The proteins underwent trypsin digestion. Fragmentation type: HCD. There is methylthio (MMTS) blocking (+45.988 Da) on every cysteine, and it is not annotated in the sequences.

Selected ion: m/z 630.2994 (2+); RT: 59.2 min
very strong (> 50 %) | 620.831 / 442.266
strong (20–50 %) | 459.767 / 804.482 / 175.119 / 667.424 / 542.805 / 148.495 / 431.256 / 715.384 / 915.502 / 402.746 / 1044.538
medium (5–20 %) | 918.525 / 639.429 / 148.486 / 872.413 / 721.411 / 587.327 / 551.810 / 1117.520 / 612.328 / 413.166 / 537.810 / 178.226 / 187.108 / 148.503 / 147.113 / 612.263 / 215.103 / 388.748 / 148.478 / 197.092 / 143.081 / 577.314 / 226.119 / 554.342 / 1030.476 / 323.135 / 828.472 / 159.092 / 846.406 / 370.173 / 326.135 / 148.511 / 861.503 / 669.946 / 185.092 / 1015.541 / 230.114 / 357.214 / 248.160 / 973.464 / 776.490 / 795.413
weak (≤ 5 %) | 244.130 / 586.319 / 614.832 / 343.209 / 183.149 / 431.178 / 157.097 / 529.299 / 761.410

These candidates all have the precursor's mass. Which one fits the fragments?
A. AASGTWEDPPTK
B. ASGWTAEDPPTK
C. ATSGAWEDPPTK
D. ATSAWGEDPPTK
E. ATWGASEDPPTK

Final answer: A, AASGTWEDPPTK. b and y ions matched to peaks: 9 for A, 3 for B, 4 for C, 3 for D and 3 for E.

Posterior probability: 0.99
Fragment matches: {"y4+": 442.266, "y7+": 872.413, "y10+": 1117.520, "y1+": 147.113, "b2+": 143.081, "y9+": 1030.476, "Imm-W": 159.092, "b5-H2O+": 370.173, "b3+": 230.114, "y2+": 248.160, "y8+": 973.464}